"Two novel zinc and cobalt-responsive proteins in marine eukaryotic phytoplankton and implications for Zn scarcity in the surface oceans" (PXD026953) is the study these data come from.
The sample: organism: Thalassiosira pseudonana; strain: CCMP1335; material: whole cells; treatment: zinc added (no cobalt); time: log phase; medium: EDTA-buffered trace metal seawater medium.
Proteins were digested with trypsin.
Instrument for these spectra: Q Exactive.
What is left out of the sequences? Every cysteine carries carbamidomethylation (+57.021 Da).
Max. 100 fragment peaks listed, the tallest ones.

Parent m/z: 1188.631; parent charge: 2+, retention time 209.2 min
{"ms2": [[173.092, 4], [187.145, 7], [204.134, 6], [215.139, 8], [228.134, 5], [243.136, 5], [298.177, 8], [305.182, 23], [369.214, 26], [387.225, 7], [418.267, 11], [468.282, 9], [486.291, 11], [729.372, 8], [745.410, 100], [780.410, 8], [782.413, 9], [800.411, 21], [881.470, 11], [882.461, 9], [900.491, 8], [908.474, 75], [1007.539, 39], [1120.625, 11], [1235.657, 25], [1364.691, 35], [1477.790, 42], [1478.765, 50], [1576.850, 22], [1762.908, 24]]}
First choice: TLTAVQDAVLEDIVYPTEITGK - firm, 99%
Formula: C106H174N24O37; Theoretical neutral mass: 2375.2472 Da; Intensity explained: 91%; Cleavages seen: 16 of 21; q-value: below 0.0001; From protein: 40S ribosomal protein S7 (RS7, B8BUN1); Position in protein: 118-139
Assignments: 204.134 (y2), 305.182 (y3), 418.267 (y4), 745.410 (y7), 908.474 (y8), 1007.539 (y9), 1120.625 (y10), 1235.657 (y11), 1364.691 (y12), 1477.790 (y13), 1576.850 (y14), 1762.908 (y16), 215.139 (b2), 387.225 (b4), 486.291 (b5), 729.372 (b7), 800.411 (b8), 780.410 (y14-NH3^2+), 298.177 (b3-H2O), 369.214 (b4-H2O), 468.282 (b5-H2O), 782.413 (b8-H2O), 881.470 (b9-H2O), 882.461 (b9-NH3), 187.145 (a2), 173.092 (TA internal), 228.134 (VQ internal), 243.136 (LE internal)